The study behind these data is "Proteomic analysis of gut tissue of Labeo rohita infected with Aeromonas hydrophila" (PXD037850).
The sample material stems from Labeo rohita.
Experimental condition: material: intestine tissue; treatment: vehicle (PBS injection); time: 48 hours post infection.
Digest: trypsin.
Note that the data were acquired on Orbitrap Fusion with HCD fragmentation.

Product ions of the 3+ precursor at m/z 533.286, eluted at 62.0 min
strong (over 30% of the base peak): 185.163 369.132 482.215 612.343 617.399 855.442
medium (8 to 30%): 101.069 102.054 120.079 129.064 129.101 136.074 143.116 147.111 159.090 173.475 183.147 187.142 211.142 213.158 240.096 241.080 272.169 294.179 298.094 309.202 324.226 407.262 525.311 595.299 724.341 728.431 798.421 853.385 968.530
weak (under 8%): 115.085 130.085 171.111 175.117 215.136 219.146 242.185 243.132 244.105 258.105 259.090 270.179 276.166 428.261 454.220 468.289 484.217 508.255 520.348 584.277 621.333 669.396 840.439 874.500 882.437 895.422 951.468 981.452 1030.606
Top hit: C(cam)HAIIEEQPLIFK
Confidence: very strong, 99%
Other contenders: -
Molecular formula: C73H116N18O20S
Calculated mass: 1596.8334 Da
Intensity explained: 44%
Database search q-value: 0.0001
Source protein: LIM domain-containing protein (H4Q32_023293, A0ABQ8M878)
Protein positions: 138-150
Protein's organism: Labeo rohita
Observed mass: 1596.836 Da
Peaks accounted for: 101.069 = immonium Q | 102.054 = immonium E | 120.079 = immonium F | 129.101 = y1-H2O | 130.085 = y1-NH3 | 147.111 = y1 | 294.179 = y2 | 298.094 = b2 | 309.202 = y5²⁺ | 324.226 = int(PLI) | 369.132 = b3 | 407.262 = y3 | 454.220 = a4 | 482.215 = b4 | 520.348 = y4 | 595.299 = b5 | 617.399 = y5 | 724.341 = b6 | 728.431 = y6-NH3 | 853.385 = b7 | 874.500 = y7